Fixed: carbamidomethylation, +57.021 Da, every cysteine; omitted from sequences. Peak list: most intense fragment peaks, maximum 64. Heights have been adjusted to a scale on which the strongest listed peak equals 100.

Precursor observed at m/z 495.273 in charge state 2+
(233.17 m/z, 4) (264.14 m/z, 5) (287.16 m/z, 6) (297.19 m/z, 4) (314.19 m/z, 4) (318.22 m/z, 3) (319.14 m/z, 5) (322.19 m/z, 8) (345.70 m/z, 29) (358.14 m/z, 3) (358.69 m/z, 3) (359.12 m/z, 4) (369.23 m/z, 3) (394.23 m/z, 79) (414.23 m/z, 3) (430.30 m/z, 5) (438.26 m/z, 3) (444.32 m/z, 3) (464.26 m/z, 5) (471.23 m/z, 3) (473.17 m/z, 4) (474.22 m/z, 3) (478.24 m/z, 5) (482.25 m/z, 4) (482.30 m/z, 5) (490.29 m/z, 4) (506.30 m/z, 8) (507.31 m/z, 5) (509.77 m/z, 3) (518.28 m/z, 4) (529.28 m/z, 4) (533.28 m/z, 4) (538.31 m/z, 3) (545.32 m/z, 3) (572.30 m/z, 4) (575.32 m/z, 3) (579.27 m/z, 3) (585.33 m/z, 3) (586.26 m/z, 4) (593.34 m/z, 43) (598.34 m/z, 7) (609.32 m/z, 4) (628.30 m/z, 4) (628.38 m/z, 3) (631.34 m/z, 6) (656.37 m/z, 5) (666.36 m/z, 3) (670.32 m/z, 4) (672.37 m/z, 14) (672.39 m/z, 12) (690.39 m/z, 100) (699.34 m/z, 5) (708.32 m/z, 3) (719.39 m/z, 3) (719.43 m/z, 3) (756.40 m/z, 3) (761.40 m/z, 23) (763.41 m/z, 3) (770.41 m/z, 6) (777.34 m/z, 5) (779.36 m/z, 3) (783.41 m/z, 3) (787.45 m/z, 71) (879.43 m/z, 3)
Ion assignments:
  322.19 y2
  593.34 y5
  690.39 y6
  345.70 y6++
  787.45 y7
  394.23 y7++
  672.39 y6-H2O
  770.41 y7-NH3
Candidate peptides:
1) TTPPSALFR (very strong)
Modified residues: none | Calculated mass: 988.5342 Da | Cleavages seen: 4 of 8 | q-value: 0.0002 | Protein's organism: Caulobacter vibrioides | Observed mass: 988.531 Da

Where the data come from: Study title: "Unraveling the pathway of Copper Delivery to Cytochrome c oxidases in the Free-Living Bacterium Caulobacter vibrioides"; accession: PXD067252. The biological source of the sample is Caulobacter vibrioides NA1000. Recorded for this sample: strain: NA1000; material: whole cells. Proteins were cut into peptides with trypsin. The peptides were measured on timsTOF Pro.